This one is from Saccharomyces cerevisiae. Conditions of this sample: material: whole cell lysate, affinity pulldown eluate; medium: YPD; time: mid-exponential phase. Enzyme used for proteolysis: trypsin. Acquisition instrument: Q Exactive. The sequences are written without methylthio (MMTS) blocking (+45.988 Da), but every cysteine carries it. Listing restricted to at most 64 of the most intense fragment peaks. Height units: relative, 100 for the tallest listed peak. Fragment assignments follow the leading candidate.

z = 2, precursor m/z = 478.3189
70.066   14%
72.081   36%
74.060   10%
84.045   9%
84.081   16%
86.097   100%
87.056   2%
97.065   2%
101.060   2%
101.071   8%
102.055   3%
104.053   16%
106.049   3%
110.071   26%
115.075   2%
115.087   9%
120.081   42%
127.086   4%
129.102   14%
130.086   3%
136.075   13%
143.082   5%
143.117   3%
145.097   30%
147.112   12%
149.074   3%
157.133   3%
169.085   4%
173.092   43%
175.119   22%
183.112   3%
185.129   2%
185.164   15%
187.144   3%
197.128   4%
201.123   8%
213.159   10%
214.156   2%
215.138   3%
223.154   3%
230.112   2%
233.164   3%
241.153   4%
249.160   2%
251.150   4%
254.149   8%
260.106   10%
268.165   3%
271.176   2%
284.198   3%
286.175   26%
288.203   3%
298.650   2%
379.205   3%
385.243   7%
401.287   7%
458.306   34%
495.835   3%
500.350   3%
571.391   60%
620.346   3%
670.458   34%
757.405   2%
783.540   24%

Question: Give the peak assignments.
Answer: 175.12 -> y1 +R; 288.20 -> y2 +L; 401.29 -> y3 +I; 458.31 -> y4 +G; 571.39 -> y5 +I; 670.46 -> y6 +V; 783.54 -> y7 +L; 173.09 -> b2 +TA; 286.18 -> b3 +L; 385.24 -> b4 +V; 271.18 -> y2-NH3; 268.17 -> b3-H2O; 74.06 -> a1; 145.10 -> a2; 157.13 -> internal AL-CO; 185.13 -> internal AL; 185.16 -> internal LV-CO; 213.16 -> internal LV; 284.20 -> internal ALV; 72.08 -> V immonium; 86.10 -> L/I immonium

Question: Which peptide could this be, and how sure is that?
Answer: TALVIGILR [secure]

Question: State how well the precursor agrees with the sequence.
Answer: Taking 478.3186 as the calculated m/z, the error equals +0.7 ppm.

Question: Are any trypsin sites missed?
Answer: Missed sites: 0.

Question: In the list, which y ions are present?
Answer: y1, y2, y3, y4, y5, y6 and y7.

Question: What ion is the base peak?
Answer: m/z 86.097 is L/I immonium: the immonium ion of leucine or isoleucine.